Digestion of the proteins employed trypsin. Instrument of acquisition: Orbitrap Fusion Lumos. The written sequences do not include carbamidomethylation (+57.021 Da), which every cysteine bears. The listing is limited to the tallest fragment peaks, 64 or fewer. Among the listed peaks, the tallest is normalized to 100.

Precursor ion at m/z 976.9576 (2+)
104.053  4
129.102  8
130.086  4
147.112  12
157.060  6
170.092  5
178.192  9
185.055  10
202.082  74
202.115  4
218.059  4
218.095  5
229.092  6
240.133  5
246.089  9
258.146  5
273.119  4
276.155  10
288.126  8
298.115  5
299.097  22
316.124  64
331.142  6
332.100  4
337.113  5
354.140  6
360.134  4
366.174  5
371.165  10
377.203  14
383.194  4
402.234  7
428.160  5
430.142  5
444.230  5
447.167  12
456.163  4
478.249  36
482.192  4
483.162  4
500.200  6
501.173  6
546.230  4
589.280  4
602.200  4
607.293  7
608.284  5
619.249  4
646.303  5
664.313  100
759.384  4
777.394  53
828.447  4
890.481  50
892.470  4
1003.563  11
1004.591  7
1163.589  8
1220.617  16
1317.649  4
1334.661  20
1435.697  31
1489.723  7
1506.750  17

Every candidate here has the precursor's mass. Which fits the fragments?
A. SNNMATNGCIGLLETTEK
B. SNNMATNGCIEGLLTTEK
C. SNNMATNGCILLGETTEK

It's C: SNNMATNGCILLGETTEK. b and y ions matched: 16 for A, 15 for B and 18 for C.

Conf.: 99%
What each peak is: imm(M) (104.053), y1-H2O+ (129.102), y1-NH3+ (130.086), y1+ (147.112), b2-NH3+ (185.055), b2+ (202.082), internal GC (218.059), internal NM-CO (218.095), internal NN (229.092), internal NM (246.089), y2-H2O+ (258.146), internal TNG (273.119), y2+ (276.155), a3+ (288.126), b3-H2O+ (298.115), b3-NH3+ (299.097), b3+ (316.124), internal GCI (331.142), internal NGC (332.100), internal NNM (360.134), y3+ (377.203), b4-NH3+ (430.142), b4+ (447.167), y4+ (478.249), b5-NH3+ (501.173), y5-H2O+ (589.280), y5+ (607.293), b6+ (619.249), y6-H2O+ (646.303), y6+ (664.313), y7-H2O+ (759.384), y7+ (777.394), y8+ (890.481), y9+ (1003.563), y10+ (1163.589), y11+ (1220.617), y12+ (1334.661), y13+ (1435.697), y14-NH3+ (1489.723), y14+ (1506.750)